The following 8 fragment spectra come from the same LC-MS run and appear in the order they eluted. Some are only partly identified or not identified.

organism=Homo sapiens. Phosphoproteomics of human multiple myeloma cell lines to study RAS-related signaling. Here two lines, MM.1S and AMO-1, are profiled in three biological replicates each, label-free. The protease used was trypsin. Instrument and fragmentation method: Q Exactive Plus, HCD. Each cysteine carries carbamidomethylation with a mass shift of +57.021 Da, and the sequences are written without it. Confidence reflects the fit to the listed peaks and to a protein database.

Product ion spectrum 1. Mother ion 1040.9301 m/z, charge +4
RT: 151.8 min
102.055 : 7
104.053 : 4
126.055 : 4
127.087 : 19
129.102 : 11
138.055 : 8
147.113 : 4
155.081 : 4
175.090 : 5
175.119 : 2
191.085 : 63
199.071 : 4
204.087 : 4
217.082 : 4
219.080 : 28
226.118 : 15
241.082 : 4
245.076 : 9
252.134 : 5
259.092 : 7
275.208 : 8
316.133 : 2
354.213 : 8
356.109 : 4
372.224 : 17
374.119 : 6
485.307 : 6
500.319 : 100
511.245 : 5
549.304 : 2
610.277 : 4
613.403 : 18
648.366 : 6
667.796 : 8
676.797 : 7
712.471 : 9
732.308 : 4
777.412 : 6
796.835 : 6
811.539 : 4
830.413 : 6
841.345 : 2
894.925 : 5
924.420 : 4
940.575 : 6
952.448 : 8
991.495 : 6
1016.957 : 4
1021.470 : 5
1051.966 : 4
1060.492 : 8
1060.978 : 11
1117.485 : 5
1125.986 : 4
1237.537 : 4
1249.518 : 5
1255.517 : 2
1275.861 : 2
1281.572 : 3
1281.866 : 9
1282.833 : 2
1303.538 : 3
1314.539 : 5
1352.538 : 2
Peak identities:
102.055	Imm-E
104.053	Imm-M
129.102	y(1)-18
147.113	y(1)
155.081	b(2)-64
191.085	a(2)
199.071	SE-18 internal
217.082	SE internal
219.080	b(2)
226.118	PQ internal
241.082	EE-18 internal
245.076	ED internal
252.134	b(3)-64
259.092	EE internal
275.208	y(2)
316.133	b(3)
354.213	PQK internal
356.109	EED-18 internal
374.119	EED internal
500.319	y(4)
549.304	PPPKE internal
613.403	y(5)
712.471	y(6)
811.539	y(7)
830.413	y(15)(2+)
841.345	b(15)-98(2+)
894.925	y(16)(2+)
940.575	y(8)
952.448	y(17)(2+)
1016.957	y(18)(2+)
1051.966	y(19)-17(2+)
1060.492	y(19)(2+)
1117.485	y(20)-17(2+)
1125.986	y(20)(2+)
1249.518	y(32)(3+)
1281.866	y(33)(3+)
1303.538	y(23)-18(2+)
Top candidate: M[Oxidation]APPPKEVEEDS[Phospho]EDEEMSEDEEDDSSGEEVVIPQKK with an M+2 precursor
Est. probability: 0.70
Could also be: M[Oxidation]APPPKEVEEDSEDEEMS[Phospho]EDEEDDSSGEEVVIPQKK with an M+2 precursor, 0.15

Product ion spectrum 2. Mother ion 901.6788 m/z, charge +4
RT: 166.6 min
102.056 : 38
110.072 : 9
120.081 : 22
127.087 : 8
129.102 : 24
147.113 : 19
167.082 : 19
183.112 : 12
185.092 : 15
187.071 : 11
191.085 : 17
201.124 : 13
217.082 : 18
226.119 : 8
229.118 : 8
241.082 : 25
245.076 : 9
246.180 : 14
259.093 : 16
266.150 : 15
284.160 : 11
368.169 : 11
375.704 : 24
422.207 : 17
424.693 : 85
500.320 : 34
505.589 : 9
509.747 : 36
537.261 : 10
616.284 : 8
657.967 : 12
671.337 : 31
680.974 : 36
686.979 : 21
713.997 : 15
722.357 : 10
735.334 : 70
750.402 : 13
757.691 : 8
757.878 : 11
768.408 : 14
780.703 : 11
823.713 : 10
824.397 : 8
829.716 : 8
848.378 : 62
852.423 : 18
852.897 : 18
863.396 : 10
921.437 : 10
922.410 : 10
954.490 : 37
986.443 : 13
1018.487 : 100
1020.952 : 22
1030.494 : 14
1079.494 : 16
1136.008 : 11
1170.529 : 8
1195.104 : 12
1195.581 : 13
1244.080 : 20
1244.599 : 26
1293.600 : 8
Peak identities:
102.056	Imm-E
129.102	y(1)-18
147.113	y(1)
167.082	SP-18 internal
185.092	SP internal
201.124	y(2)-17
217.082	SE internal
229.118	EV internal
266.150	VPS-18 internal
284.160	VPS internal
368.169	y(7)(2+)
375.704	b(7)-98(2+)
422.207	y(4)
424.693	b(7)(2+)
509.747	y(10)(2+)
537.261	b(9)(2+)
657.967	b(18)(3+)
671.337	y(7)-64
686.979	b(19)(3+)
735.334	y(7)
750.402	b(7)-98
757.691	b(21)(3+)
829.716	b(23)(3+)
848.378	b(7)
921.437	y(9)
922.410	b(17)(2+)
954.490	y(10)-64
986.443	b(18)(2+)
1018.487	y(10)
1020.952	b(19)-18(2+)
1030.494	b(20)-98(2+)
1079.494	b(20)(2+)
1244.080	b(23)(2+)
1293.600	b(24)(2+)
Top candidate: RRVS[Phospho]GPDPKPGSNCSPAQSVLSEVPSVPTN[Deamidated]GM[Oxidation]AK
Est. probability: 0.90

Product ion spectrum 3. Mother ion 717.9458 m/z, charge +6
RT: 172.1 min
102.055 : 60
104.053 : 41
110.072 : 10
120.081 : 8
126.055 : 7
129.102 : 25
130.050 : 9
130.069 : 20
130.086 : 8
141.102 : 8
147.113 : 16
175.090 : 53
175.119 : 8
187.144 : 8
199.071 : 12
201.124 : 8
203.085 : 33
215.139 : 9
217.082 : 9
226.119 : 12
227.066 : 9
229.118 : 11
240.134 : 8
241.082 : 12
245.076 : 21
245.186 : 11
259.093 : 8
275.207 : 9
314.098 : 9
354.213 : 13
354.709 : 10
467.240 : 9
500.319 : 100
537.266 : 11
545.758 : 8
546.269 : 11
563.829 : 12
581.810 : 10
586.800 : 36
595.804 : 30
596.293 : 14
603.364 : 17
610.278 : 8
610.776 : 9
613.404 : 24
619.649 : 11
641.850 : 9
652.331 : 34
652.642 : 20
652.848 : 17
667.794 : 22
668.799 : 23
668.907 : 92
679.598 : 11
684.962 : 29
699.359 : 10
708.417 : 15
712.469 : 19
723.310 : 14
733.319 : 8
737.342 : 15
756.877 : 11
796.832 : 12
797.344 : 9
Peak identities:
102.055	Imm-E
104.053	Imm-M
129.102	y(1)-18
130.086	y(1)-17
147.113	y(1)
175.090	a(2)
203.085	b(2)
275.207	y(2)
354.213	PQK internal
500.319	y(4)
545.758	b(10)-18(2+)
563.829	y(10)(2+)
613.404	y(5)
641.850	y(12)-98(2+)
699.359	y(13)-98(2+)
712.469	y(6)
756.877	y(14)-98(2+)
Top candidate: MAPPPKEVEEDS[Phospho]EDEEMS[Phospho]EDEEDDS[Phospho]SGEEVVIPQKK
Est. probability: 0.35
Could also be: MAPPPKEVEEDS[Phospho]EDEEMS[Phospho]EDEEDDSS[Phospho]GEEVVIPQKK, 0.30; other, 0.35

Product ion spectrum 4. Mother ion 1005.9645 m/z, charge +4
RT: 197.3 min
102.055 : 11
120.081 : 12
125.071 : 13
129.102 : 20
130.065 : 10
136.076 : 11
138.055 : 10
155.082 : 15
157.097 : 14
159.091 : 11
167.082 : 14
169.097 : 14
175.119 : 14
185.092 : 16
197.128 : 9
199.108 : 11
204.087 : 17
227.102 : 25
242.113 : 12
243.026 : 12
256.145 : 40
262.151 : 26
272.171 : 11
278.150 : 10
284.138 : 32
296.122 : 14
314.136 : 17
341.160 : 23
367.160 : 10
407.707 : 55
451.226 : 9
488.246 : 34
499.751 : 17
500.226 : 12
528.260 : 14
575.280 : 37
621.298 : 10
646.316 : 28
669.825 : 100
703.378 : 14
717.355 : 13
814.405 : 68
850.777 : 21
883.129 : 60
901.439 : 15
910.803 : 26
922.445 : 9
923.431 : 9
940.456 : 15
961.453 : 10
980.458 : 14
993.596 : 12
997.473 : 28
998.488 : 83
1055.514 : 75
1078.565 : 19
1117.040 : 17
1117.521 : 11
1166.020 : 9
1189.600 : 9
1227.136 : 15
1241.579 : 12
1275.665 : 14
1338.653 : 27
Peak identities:
102.055	Imm-E
120.081	Imm-F
155.082	GP internal
157.097	PS-28 internal
159.091	Imm-W
167.082	PS-18 internal
169.097	PA internal
175.119	y(1)
185.092	PS internal
197.128	PV internal
199.108	PE-28 internal
227.102	PE internal
242.113	GPS internal
256.145	PW-28 internal
262.151	y(2)
284.138	PW internal
296.122	PES-18 internal
314.136	PES internal
341.160	PWG internal
407.707	y(8)(2+)
451.226	y(9)(2+)
488.246	y(4)
499.751	y(10)(2+)
500.226	b(4)
528.260	y(11)(2+)
575.280	y(5)
621.298	y(12)(2+)
646.316	y(6)
669.825	y(13)(2+)
717.355	y(7)
814.405	y(8)
901.439	y(9)
922.445	b(8)-18
923.431	b(8)-17
940.456	b(8)
980.458	b(9)-17
997.473	b(9)
998.488	y(10)
1055.514	y(11)
1241.579	y(12)
1338.653	y(13)
Top candidate: QSHFPETLGPPSASS[Phospho]PESPVLAASPEPWGPSPAASPESR with an M+2 precursor
Est. probability: 0.35
Could also be: QSHFPETLGPPSASSPES[Phospho]PVLAASPEPWGPSPAASPESR with an M+2 precursor, 0.25; QSHFPETLGPPSASSPESPVLAAS[Phospho]PEPWGPSPAASPESR with an M+2 precursor, 0.10; QSHFPETLGPPSAS[Phospho]SPESPVLAASPEPWGPSPAASPESR with an M+2 precursor, 0.10; other, 0.20

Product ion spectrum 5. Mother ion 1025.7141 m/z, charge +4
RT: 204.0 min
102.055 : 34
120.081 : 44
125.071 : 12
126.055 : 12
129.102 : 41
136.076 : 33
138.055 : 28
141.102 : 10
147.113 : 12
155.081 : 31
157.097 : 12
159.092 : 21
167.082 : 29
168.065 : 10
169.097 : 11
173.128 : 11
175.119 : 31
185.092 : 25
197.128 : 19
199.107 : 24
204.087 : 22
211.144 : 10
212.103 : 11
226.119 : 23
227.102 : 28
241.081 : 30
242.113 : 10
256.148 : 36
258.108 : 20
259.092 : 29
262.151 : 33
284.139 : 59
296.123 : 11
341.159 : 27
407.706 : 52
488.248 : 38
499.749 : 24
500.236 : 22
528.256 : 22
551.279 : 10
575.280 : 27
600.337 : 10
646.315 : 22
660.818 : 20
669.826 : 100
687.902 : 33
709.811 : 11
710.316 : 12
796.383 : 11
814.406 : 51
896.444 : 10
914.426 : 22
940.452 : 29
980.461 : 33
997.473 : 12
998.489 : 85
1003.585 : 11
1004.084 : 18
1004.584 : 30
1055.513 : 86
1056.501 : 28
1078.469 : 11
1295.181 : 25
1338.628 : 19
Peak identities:
102.055	Imm-E
120.081	Imm-F
141.102	PA-28 internal
155.081	GP internal
157.097	PS-28 internal
159.092	Imm-W
167.082	PS-18 internal
169.097	PA internal
175.119	y(1)
185.092	PS internal
197.128	PV internal
199.107	PE-28 internal
227.102	PE internal
242.113	GPS internal
262.151	y(2)
284.139	PW internal
341.159	PWG internal
407.706	y(8)(2+)
488.248	y(4)
499.749	y(10)(2+)
528.256	y(11)(2+)
575.280	y(5)
646.315	y(6)
660.818	y(13)-18(2+)
669.826	y(13)(2+)
814.406	y(8)
940.452	b(8)
997.473	b(9)
998.489	y(10)
1055.513	y(11)
Top candidate: QSHFPETLGPPSASS[Phospho]PES[Phospho]PVLAASPEPWGPSPAASPESR with an M+1 precursor
Est. probability: 0.25
Could also be: QSHFPETLGPPSASS[Phospho]PESPVLAAS[Phospho]PEPWGPSPAASPESR with an M+1 precursor, 0.15; QSHFPETLGPPSASSPES[Phospho]PVLAAS[Phospho]PEPWGPSPAASPESR with an M+1 precursor, 0.10; QSHFPETLGPPS[Phospho]ASS[Phospho]PESPVLAASPEPWGPSPAASPESR with an M+1 precursor, 0.05; other, 0.45

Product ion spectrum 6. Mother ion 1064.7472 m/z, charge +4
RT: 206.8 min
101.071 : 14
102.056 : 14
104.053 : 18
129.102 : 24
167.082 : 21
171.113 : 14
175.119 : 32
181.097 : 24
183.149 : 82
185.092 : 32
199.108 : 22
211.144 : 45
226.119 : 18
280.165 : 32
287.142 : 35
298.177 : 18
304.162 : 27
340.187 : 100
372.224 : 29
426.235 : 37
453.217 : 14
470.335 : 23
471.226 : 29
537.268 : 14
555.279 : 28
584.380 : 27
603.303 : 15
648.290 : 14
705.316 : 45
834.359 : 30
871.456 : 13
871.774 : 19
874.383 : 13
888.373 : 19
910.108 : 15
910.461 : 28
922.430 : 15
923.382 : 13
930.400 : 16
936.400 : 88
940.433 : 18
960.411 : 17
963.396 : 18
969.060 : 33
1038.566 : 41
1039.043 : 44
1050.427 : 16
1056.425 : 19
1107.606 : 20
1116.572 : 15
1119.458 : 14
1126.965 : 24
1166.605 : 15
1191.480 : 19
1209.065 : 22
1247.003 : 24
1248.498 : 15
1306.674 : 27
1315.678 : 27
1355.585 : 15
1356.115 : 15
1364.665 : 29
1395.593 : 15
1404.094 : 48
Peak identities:
101.071	Imm-Q
102.056	Imm-E
104.053	Imm-M
129.102	y(1)-18
470.335	y(4)
584.380	y(5)
910.108	y(25)(3+)
1056.425	b(10)
1116.572	y(21)-98(2+)
1166.605	y(11)
1209.065	y(22)(2+)
1315.678	y(25)-98(2+)
1364.665	y(25)(2+)
1395.593	b(13)
Top candidate: SSS[Phospho]PTSSLTQPIEMPTLSSS[Phospho]PTEERPTVGPGQQDNPLLK with an M+2 precursor
Est. probability: 0.15
Could also be: S[Phospho]SSPTSSLTQPIEMPTLSSS[Phospho]PTEERPTVGPGQQDNPLLK with an M+2 precursor, 0.05; SSSPTSS[Phospho]LTQPIEMPTLSSS[Phospho]PTEERPTVGPGQQDNPLLK with an M+2 precursor, 0.05; other, 0.75

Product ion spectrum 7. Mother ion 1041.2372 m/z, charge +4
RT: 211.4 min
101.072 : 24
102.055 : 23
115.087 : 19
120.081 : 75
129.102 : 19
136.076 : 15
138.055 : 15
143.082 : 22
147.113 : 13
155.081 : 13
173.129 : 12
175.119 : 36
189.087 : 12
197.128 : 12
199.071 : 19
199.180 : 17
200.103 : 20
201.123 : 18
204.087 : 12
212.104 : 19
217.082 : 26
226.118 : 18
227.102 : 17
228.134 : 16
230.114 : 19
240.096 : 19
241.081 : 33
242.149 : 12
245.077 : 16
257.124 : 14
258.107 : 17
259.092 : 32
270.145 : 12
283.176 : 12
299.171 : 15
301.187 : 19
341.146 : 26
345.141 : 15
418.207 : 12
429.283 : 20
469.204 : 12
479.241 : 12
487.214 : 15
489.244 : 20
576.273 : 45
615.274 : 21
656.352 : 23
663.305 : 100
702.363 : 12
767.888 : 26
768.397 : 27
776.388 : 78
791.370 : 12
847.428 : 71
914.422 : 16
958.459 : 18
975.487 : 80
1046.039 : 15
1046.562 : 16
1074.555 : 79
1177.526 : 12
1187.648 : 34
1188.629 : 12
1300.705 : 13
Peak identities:
101.072	Imm-Q
102.055	Imm-E
115.087	a(2)
120.081	Imm-F
136.076	Imm-Y
143.082	b(2)
173.129	IS-28 internal
175.119	y(1)
189.087	TS internal
199.071	SE-18 internal
200.103	QA internal
201.123	IS internal
212.104	b(3)-18
217.082	SE internal
228.134	VQ internal
230.114	b(3)
240.096	EQ-18 internal
242.149	QL internal
245.077	DE internal
257.124	QQ internal
258.107	EQ internal
299.171	VQA internal
341.146	b(4)-18
345.141	SEQ internal
418.207	y(3)
469.204	b(5)-18
479.241	y(9)-18(2+)
487.214	b(5)
489.244	y(4)
576.273	y(5)
615.274	b(6)
663.305	y(6)
776.388	y(7)
847.428	y(8)
958.459	y(9)-17
975.487	y(9)
1046.039	y(19)(2+)
1074.555	y(10)
1187.648	y(11)
Top candidate: AASEQQADTSGGDS[Phospho]PKDESKPPFSYAQLIVQAISSAQDR with an M+2 precursor
Est. probability: 0.55
Could also be: AASEQQADTS[Phospho]GGDSPKDESKPPFSYAQLIVQAISSAQDR with an M+2 precursor, 0.15; AASEQQADTSGGDSPKDES[Phospho]KPPFSYAQLIVQAISSAQDR with an M+2 precursor, 0.10; AASEQQADT[Phospho]SGGDSPKDESKPPFSYAQLIVQAISSAQDR with an M+2 precursor, 0.10; other, 0.10

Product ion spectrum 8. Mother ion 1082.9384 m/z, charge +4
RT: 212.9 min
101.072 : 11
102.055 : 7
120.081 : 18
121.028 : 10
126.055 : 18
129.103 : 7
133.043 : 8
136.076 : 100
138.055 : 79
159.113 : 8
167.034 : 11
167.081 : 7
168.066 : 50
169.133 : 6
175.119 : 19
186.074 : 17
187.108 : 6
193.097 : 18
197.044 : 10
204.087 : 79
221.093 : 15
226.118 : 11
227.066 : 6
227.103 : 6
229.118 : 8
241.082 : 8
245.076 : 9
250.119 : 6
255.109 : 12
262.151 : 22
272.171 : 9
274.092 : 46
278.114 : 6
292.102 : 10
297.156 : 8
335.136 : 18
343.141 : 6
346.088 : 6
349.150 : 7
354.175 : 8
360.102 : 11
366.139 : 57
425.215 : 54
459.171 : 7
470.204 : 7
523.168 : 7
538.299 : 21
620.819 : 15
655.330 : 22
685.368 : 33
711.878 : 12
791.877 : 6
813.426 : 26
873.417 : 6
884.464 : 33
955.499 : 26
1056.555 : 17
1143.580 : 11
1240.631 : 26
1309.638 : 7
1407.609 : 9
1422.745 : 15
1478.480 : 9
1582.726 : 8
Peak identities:
101.072	Imm-Q
102.055	Imm-E
120.081	Imm-F
133.043	Imm-C(cam)
136.076	Imm-Y
159.113	SV-28 internal
175.119	y(1)
187.108	SV internal
193.097	a(2)
221.093	b(2)
227.066	DE-18 internal
229.118	DL internal
245.076	DE internal
250.119	YN-28 internal
262.151	y(2)
278.114	YN internal
335.136	b(3)
346.088	DDD internal
349.150	YGQ internal
360.102	DED internal
425.215	y(3)
459.171	DDDL internal
523.168	YDED internal
538.299	y(4)
620.819	y(11)(2+)
655.330	y(12)-98(2+)
685.368	y(5)
711.878	y(13)-98(2+)
813.426	y(6)
873.417	y(15)-98(2+)
884.464	y(7)
955.499	y(8)
1056.555	y(9)
1143.580	y(10)
1240.631	y(11)
1422.745	y(13)-98
1478.480	b(12)
Top candidate: GYNYDEDFEDDDLYGQSVEDDYCIS[Phospho]PSTAAQFIYSR with an M+1 precursor
Est. probability: 0.98